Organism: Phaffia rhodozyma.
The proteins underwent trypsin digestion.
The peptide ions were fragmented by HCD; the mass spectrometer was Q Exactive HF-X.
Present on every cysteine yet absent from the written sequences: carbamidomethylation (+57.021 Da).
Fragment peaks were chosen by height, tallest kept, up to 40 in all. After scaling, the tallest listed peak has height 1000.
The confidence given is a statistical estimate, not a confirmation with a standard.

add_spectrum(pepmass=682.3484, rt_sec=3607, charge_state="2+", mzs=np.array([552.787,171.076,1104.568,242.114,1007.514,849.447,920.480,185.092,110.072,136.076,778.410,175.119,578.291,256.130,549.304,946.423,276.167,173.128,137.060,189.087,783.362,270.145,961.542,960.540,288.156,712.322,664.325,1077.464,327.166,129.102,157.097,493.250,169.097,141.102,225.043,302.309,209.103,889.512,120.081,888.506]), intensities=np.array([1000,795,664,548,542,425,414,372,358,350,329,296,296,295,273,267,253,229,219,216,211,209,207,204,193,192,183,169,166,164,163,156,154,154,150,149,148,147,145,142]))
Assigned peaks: 578.29 y5, 778.41 y7, 849.45 y8, 920.48 y9, 1007.51 y10, 1104.57 y11, 552.79 y11(2+), 189.09 b2, 129.10 y1-H2O, 171.08 b2-H2O, 242.11 b3-H2O, 141.10 int AP-CO, 157.10 int PS-CO, 169.10 int AP, 185.09 int PS, 256.13 int SAP, 327.17 int APSA
Best candidate: TSAPSAASLSGTWK (very high, 99%)
PTMs: none
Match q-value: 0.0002
Neutral mass: 1362.682 Da
Residues the ladder does not order: T1-S2, S8-L9, S10-K14
Likely also present: SSLMYAYASDTR, charge 2, m/z 682.81; its peaks: 175.12 y1, 276.17 y2, 288.16 b3, 712.32 y6, 783.36 y7, 946.42 y8, 1077.46 y9